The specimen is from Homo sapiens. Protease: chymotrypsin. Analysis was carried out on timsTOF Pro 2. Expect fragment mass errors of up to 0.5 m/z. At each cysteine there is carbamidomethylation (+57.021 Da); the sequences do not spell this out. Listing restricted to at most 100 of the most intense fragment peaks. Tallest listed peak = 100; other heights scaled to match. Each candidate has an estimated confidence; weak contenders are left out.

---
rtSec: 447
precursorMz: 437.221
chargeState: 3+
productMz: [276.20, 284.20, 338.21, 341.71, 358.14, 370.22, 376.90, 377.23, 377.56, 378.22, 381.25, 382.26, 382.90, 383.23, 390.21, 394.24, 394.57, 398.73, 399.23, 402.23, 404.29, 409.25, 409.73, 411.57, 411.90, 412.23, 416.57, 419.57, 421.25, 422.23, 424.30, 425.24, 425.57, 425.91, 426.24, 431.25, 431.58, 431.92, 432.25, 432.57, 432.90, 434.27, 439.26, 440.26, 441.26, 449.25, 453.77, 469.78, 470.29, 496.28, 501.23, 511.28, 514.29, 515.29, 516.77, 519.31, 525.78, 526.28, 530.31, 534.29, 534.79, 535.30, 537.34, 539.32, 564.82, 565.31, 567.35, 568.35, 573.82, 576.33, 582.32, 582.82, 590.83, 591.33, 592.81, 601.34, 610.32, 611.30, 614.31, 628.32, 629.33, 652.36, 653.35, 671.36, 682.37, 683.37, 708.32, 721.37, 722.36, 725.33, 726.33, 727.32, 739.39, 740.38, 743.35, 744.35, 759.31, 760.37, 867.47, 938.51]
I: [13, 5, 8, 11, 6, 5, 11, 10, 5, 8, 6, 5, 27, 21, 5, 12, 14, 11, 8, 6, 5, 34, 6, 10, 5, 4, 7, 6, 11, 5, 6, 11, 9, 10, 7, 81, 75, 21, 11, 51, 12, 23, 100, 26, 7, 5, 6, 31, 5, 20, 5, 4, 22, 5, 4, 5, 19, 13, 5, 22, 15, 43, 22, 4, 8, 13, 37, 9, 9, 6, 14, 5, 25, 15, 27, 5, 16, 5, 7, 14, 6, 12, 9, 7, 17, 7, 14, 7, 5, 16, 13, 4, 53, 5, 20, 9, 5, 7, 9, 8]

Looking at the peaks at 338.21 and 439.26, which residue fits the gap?
The residue matching the gap of 101.05 is threonine (T), residue mass 101.05.

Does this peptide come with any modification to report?
None to report.

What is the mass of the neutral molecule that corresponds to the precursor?
Take the m/z, subtract 1.00728, multiply what remains by 3, and you get 1308.641 Da.

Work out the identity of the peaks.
{"y3": 439.26, "prec-H2O(3+)": 431.25, "y4": 567.35, "y3+i": 440.26, "y9(2+)": 590.83, "b4": 514.29, "y8(2+)": 534.29, "b6": 743.35, "b4-H2O": 496.28, "y5": 682.37, "b5-H2O": 610.32, "b6-H2O": 725.33, "b5": 628.32, "y3-H2O": 421.25, "y5(2+)": 341.71, "y6(2+)": 398.73, "y4+i": 568.35, "b6+i": 744.35, "y2": 338.21, "b3": 399.23, "b9(2+)": 564.82, "y5+i": 683.37, "b5+i": 629.33, "b3-H2O": 381.25, "b4+i": 515.29}

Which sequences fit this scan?
ELRDNDKTRY, probability 0.99

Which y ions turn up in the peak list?
y2, y3, y4, y5, y6, y8 and y9.